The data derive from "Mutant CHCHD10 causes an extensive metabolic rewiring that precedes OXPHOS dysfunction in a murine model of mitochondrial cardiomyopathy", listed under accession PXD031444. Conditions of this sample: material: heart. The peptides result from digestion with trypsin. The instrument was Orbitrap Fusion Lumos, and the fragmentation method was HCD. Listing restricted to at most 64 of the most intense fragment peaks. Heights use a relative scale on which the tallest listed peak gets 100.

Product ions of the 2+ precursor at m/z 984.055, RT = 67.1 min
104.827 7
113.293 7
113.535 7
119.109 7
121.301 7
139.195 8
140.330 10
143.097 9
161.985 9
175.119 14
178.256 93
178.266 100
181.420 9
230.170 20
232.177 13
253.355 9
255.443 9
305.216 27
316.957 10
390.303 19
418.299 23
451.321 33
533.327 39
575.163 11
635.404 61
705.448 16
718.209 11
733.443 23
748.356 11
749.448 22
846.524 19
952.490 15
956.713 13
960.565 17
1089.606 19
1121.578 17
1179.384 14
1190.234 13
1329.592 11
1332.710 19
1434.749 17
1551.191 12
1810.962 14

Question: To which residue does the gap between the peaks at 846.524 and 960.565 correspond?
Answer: For a gap of 114.041, the match is asparagine (N), with residue mass 114.043.

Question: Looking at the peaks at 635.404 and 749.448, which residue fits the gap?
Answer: The difference is 114.044, which corresponds to asparagine (N), residue mass 114.043.

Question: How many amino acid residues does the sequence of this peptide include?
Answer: 12 amino acid residues.

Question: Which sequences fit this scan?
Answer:
* (tmtpro)-IDSLLNEENPSK(tmtpro), firm

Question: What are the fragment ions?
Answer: intact tag = 305.216, a1 = 390.303, b1 = 418.299, y1 = 451.321, b2 = 533.327, y3 = 635.404, a4 = 705.448, b4 = 733.443, y4 = 749.448, b5 = 846.524, b6 = 960.565, b7 = 1089.606, y7 = 1121.578, b9 = 1332.710

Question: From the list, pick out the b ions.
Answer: b1, b2, b4, b5, b6, b7 and b9.

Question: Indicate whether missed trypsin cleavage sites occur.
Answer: Count: 0.